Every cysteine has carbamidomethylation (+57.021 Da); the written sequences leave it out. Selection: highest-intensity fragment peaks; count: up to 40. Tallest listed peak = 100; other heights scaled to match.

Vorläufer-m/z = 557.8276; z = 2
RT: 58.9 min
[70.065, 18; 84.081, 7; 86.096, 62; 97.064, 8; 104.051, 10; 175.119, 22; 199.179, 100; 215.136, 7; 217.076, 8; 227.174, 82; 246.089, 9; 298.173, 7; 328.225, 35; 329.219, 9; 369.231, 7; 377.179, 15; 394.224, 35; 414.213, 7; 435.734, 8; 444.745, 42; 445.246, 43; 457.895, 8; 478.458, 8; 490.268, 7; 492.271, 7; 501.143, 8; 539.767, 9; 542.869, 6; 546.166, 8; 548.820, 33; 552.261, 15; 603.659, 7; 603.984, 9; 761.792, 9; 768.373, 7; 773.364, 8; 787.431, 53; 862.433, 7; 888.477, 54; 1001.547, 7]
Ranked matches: {"LITPSILSDR": 0.99}
Molecular formula: C49H87N13O16
Monoisotopic mass: 1113.6394 Da
Mass error: +1.1 ppm
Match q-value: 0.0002
Protein: 40S ribosomal protein S25 (L484_008757, W9SFQ2)
Neutral mass: 1113.641 Da
Matched peaks: {"175.119": "y1", "377.179": "y3", "490.268": "y4", "787.431": "y7", "394.224": "y7++", "888.477": "y8", "444.745": "y8++", "1001.547": "y9", "227.174": "b2", "328.225": "b3", "435.734": "y8-H2O++", "492.271": "y9-H2O++", "199.179": "a2", "548.820": "prec-H2O++", "70.065": "imm P", "86.096": "imm L/I", "445.246": "y8++ isotope"}

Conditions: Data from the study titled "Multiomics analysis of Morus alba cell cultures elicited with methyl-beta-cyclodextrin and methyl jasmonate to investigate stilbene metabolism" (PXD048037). The biological source of the sample is Morus alba. Sample details: material: suspension culture cells; extract: total protein, phenol extraction, tryptic digest; time: 72 h. Protease: trypsin. Data were collected with CID fragmentation on 6550 iFunnel Q-TOF LC/MS.